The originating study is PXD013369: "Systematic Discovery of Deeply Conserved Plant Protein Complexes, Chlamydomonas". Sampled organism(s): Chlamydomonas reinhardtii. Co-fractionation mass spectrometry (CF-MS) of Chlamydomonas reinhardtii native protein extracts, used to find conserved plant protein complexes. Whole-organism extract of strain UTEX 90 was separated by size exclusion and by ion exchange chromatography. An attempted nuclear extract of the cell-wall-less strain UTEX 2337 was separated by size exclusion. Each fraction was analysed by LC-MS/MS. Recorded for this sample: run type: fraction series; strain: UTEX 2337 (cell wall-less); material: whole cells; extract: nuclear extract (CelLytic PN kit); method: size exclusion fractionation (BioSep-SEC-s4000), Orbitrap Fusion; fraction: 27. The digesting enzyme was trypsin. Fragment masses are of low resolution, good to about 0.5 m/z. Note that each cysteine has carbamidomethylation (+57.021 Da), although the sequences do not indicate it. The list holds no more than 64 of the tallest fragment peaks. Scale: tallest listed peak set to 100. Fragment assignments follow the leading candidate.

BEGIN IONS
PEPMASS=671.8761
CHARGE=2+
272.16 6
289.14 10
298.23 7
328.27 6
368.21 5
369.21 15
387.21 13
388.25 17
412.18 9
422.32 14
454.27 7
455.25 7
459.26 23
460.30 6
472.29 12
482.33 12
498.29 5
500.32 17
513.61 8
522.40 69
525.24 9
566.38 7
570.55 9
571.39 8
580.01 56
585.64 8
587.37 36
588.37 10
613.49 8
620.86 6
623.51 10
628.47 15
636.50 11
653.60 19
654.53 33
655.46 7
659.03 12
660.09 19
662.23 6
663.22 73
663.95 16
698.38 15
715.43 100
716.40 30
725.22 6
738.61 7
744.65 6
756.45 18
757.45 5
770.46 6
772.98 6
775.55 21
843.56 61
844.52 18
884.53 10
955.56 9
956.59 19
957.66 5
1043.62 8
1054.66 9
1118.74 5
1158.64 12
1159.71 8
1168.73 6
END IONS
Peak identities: 289.14 y2, 369.21 b4-18, 387.21 b4, 388.25 y3, 422.32 y7(2+), 459.26 y4, 460.30 y4 isotope, 472.29 a5, 482.33 b5-18, 500.32 b5, 522.40 y9(2+), 580.01 y10(2+), 587.37 y5, 588.37 y5 isotope, 628.47 b6, 636.50 y11(2+), 663.22 precursor-18(2+), 698.38 y6-17, 715.43 y6, 716.40 y6 isotope, 756.45 b7, 757.45 b7 isotope, 843.56 y7, 844.52 y7 isotope, 884.53 b8, 955.56 b9, 956.59 y8, 957.66 y8 isotope, 1043.62 y9, 1054.66 b10, 1158.64 y10, 1159.71 y10 isotope, 1168.73 b11
Likeliest peptide: ALDSLKQQAVNR
Confidence in the match: 99%
Mods: none
Chemical formula: C56H99N19O19
Precursor mass error: +0.9 ppm
Explained intensity: 72%
Backbone bonds with an ion: 11 of 11
Source protein: Glutamyl-tRNA reductase (HemA, Q9FPR7)
Protein positions: 62-73